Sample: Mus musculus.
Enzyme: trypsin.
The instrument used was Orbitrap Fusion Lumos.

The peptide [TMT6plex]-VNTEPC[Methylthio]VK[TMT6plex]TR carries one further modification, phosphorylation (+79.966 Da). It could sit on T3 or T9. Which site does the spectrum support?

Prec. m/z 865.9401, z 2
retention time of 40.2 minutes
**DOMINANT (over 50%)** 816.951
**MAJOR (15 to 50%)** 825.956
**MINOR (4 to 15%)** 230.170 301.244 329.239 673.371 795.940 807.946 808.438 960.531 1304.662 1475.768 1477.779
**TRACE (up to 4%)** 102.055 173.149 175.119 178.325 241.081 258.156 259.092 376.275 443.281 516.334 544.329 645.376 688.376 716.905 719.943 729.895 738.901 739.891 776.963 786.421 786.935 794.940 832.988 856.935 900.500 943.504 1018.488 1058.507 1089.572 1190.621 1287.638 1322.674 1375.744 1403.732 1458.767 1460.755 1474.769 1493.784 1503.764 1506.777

A fit to b3 at 544.329, b4 at 673.371 and b8^2+ at 688.376 is obtained with T9 and not with T3. The modified residue is T9: [TMT6plex]-VNTEPC[Methylthio]VK[TMT6plex]T[Phospho]R.

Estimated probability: 99%
Annotation: 175.119 y1; 1058.507 y6; 329.239 b1; 443.281 b2; 544.329 b3; 673.371 b4; 1018.488 b7; 1375.744 b8; 688.376 b8^2+; 258.156 y2-H3PO4; 960.531 y6-H3PO4; 1089.572 y7-H3PO4; 1190.621 y8-H3PO4; 1304.662 y9-H3PO4; 729.895 b9-H3PO4^2+; 301.244 a1; 516.334 a3; 645.376 a4; 816.951 prec-H3PO4^2+; 856.935 prec-H2O^2+; 102.055 imm(E); 230.170 tag ion